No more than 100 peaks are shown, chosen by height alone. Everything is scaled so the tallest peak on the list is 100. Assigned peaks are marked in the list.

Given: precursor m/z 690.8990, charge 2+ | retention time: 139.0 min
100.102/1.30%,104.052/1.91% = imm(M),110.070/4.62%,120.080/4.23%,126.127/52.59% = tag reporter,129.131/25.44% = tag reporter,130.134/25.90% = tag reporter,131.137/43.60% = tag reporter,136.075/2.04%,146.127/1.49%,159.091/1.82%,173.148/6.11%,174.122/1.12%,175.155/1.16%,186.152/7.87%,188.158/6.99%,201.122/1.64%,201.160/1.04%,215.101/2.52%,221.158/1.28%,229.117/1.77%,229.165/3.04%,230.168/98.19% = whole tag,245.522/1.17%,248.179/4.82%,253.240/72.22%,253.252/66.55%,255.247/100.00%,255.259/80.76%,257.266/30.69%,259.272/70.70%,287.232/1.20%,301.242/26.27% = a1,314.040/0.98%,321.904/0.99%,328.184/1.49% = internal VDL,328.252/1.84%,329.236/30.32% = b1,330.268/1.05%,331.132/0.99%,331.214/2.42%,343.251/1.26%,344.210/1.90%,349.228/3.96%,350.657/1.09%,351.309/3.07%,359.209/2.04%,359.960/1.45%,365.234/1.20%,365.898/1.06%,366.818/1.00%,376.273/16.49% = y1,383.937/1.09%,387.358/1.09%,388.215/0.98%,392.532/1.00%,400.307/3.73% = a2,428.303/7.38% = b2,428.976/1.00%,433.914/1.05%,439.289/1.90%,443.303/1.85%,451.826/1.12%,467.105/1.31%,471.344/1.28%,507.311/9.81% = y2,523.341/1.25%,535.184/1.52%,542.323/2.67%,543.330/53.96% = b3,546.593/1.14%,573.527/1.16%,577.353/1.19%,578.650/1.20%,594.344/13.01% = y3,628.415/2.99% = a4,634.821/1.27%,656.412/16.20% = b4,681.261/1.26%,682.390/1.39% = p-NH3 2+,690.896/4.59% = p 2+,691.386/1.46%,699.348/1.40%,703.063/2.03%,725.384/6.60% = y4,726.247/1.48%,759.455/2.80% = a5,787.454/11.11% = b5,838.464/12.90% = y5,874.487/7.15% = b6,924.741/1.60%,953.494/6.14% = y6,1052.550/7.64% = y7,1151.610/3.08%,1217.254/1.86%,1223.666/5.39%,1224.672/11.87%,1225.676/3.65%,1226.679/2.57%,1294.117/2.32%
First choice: (tmt)-VVDLMSMK(tmt)
P(correct): 99%
Mods: a TMT 6/10/11-plex tag on the N-terminus and a TMT 6/10/11-plex tag on K8
Formula: C55[13C]8H111N11[15N]2O16S2
Precursor mass error: -6.4 ppm
Share of listed intensity explained: 46%
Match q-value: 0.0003
Protein match: Phospholipase B-like (MGAL_10B003216, A0A8B6FWM5)
Protein positions: 89-96
Taxon: Mytilus galloprovincialis
Order taken from the database: none

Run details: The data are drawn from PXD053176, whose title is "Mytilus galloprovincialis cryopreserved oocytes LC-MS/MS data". The sample analysed here came from Mytilus galloprovincialis. Conditions of this sample: material: oocytes; multiplexed conditions: seawater control, DMSO 1.5 M, ethylene glycol 1.5 M, each cryoprotectant with flash freezing or monitored slow freezing; fraction: 7. Protease: trypsin. The data come from LTQ Orbitrap Elite.